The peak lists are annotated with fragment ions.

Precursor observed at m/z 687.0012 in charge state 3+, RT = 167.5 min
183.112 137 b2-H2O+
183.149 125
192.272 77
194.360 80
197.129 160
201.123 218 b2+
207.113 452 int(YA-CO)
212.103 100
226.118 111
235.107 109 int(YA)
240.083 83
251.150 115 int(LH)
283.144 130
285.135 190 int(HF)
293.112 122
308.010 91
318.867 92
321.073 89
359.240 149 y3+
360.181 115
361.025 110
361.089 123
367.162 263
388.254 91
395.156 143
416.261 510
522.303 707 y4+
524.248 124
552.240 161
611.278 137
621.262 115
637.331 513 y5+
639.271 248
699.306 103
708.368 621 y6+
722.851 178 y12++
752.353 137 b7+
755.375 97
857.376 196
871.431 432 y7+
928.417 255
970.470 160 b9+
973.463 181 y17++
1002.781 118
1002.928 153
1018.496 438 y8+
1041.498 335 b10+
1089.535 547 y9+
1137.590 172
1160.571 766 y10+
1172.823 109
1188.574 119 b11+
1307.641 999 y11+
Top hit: LSADDLHFAAFYADYLAR [firm, 99%]
Modified residues: none; Chemical formula: C96H135N23O28; Backbone bonds with an ion: 12 of 17; Protein match: DUF4296 domain-containing protein (CT1210, Q8KD45)

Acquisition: In terms of species, the sample is from Chlorobaculum tepidum TLS. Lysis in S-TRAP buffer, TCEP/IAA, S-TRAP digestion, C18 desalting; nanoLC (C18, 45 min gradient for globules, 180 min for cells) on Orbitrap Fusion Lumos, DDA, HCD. Sample details: material: whole cell lysate; time: 40 hours post incubation. Digest: trypsin. Peptide fragmentation: HCD.